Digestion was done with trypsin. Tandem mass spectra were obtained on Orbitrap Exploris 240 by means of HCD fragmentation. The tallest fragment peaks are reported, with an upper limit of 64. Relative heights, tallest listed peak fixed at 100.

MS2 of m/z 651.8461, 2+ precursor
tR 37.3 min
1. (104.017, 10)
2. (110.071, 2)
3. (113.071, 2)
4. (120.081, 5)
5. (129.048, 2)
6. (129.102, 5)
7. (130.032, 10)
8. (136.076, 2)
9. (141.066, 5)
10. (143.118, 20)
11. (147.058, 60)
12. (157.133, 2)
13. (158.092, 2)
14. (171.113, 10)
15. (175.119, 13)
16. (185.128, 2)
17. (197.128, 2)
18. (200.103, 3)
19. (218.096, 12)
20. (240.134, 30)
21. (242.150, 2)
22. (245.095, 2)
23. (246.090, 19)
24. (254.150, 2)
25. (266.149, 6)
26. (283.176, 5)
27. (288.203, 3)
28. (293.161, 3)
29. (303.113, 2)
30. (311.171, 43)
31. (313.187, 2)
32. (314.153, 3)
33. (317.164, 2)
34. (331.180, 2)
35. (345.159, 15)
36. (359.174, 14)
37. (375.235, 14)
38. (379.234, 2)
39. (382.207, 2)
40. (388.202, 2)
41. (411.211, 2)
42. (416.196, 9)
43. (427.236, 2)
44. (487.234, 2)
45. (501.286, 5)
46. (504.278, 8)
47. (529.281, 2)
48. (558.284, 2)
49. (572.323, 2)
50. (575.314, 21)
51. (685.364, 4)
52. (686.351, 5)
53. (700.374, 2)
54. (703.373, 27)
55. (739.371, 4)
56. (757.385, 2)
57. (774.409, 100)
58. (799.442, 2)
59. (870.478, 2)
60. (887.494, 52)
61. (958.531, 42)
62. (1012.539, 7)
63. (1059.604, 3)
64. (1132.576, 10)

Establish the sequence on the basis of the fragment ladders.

The 2+ precursor at m/z 651.8461 corresponds to a neutral mass of 1301.678 Da.

Here is the y series, read from the C-terminus and starting from water plus a proton (19.018):
y1 175.119: +156.101 = R
y2 288.203: +113.084 = L/I
y3 375.235: +87.032 = S
y4 504.278: +129.043 = E
y5 575.314: +71.036 = A
y6 703.373: +128.059 = Q
y7 774.409: +71.036 = A
y8 887.494: +113.085 = L/I
y9 958.531: +71.037 = A
y? 1132.576: +174.045 = a gap consistent with S + S
End of the y ladder to MH+: 170.11 = a gap that could be A + V, or G + L/I

b-ion ladder, read starting at the N-terminus, from a single proton (1.007):
b2 171.113: +170.106 = a gap that could be A + V, or G + L/I
b? 345.159: +174.046 = a gap consistent with S + S
b? 416.196: +71.037 = A
b? 529.281: +113.085 = L/I

Result: <gap 170.106><gap 174.046>ALAQAESLR, incomplete where a mass is shown. Leu and Ile weigh the same, so both are written L.

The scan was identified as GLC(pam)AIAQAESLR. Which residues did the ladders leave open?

Gap 170.106 -> GL (170.106)
Gap 174.046 -> C(pam) (174.046)
Total: 1301.676 Da calculated, 1301.678 Da from the precursor.

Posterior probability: 90%
Fragment ions:
mz,ion
143.118,a2
157.133,internal-AI-CO
158.092,y1-NH3
171.113,b2
175.119,y1
185.128,internal-AI
200.103,internal-AQ
218.096,internal-C(pam)A-CO
246.090,internal-C(pam)A
288.203,y2
313.187,internal-IAQ
317.164,a3
345.159,b3
359.174,internal-LC(pam)A
375.235,y3
388.202,a4
416.196,b4
501.286,a5
504.278,y4
529.281,b5
558.284,y5-NH3
575.314,y5
685.364,y6-H2O
686.351,y6-NH3
703.373,y6
757.385,y7-NH3
774.409,y7
887.494,y8
958.531,y9
1132.576,y10